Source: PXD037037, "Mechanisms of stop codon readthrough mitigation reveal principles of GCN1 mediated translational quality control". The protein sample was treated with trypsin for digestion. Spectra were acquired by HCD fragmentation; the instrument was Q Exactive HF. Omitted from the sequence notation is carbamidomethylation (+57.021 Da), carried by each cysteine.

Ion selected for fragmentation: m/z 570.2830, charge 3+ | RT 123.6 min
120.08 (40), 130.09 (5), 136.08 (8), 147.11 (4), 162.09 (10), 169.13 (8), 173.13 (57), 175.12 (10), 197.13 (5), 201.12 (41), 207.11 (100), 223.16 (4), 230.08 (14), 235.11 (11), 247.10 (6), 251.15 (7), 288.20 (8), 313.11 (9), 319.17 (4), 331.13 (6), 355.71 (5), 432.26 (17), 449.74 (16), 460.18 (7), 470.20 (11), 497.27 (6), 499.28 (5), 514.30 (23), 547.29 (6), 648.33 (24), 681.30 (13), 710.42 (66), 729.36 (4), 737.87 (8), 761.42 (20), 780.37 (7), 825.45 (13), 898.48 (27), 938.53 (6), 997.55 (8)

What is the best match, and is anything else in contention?
SFNDTFVHITDISGR, probability 0.99

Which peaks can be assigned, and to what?
  120.08 immonium F
  173.13 internal-IS-28
  175.12 y1
  201.12 internal-IS
  207.11 a2
  223.16 internal-HI-28
  230.08 internal-ND
  235.11 b2
  251.15 internal-HI
  313.11 internal-NDT-18
  319.17 y3
  331.13 internal-NDT
  432.26 y4
  449.74 y8^2
  499.28 y9^2
  547.29 y5
  648.33 y6
  729.36 y13-17^2
  737.87 y13^2
  761.42 y7
  898.48 y8
  997.55 y9